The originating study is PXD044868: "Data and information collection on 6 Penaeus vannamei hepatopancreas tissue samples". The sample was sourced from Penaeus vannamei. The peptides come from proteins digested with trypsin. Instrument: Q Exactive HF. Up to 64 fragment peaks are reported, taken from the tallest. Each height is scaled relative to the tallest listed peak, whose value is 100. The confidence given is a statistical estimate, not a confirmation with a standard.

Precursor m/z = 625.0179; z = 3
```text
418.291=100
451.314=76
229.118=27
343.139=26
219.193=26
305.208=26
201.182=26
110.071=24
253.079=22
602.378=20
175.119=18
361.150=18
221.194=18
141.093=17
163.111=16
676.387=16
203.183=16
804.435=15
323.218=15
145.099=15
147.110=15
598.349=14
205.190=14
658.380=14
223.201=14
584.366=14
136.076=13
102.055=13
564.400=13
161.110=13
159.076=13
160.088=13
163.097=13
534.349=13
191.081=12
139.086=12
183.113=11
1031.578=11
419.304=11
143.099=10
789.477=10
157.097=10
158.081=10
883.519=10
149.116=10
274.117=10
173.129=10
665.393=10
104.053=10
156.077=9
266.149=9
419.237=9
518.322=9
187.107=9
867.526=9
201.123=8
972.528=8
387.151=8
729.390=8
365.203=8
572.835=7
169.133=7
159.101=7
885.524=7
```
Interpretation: (itraq8)-NVGTIAGNLMM(ox)K(itraq8)
Assignment confidence: 0.95
Modified residues: an iTRAQ 8-plex tag on the N-terminus, oxidation on M11 and an iTRAQ 8-plex tag on K12
Chemical formula: C66[13C]14H141N21[15N]2O23S2
Calculated monoisotopic mass: 1872.0422 Da
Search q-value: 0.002
Taxon: Penaeus vannamei
Observed mass: 1872.032 Da
Order taken from the database: N1-V2, G3-T4, A6-N8
Matched peaks:
* 104.053 = immonium M
* 365.203 = y3++
* 451.314 = y1
* 518.322 = b2
* 534.349 = y2-CH4SO
* 598.349 = y2
* 658.380 = b4-H2O
* 665.393 = y3-CH4SO
* 676.387 = b4
* 729.390 = y3
* 789.477 = b5
* 1031.578 = b8